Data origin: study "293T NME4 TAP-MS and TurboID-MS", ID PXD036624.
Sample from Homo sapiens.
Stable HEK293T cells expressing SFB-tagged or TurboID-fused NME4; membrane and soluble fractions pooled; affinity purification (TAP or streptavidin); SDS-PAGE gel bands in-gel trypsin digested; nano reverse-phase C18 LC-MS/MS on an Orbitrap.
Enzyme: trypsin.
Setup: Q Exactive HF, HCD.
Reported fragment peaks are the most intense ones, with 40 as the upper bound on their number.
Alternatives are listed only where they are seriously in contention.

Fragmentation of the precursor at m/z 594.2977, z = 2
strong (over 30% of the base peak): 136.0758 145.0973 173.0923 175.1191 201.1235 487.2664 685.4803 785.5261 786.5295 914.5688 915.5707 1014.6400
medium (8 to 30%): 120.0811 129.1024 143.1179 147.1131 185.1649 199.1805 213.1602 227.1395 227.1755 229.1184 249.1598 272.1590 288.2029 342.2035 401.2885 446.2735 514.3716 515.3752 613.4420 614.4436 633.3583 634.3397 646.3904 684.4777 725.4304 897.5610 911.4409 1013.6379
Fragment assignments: 147.1131 (y1), 487.2664 (y4), 634.3397 (y5), 911.4409 (y7), 129.1024 (y1-H2O), 249.1598 (a2), 120.0811 (immonium F), 136.0758 (immonium Y)
Possible peptides:
1) LYYNFPWGK	firm
Modifications: none
Chemical formula: C61H78N12O13
Calculated mass: 1186.5811 Da
Precursor error: -0.2 ppm
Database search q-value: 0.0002
Measured neutral mass: 1186.581 Da
Order not fixed by the main ion series: L1-Y2, Y3-N4, P6-G8
Likely also present: TAVETAVLLLR (2+, m/z 593.36): 173.0923 (b2), 175.1191 (y1), 272.1590 (b3), 288.2029 (y2), 401.2885 (y3), 514.3716 (y4), 613.4420 (y5), 684.4777 (y6), 785.5261 (y7), 914.5688 (y8), 1013.6379 (y9)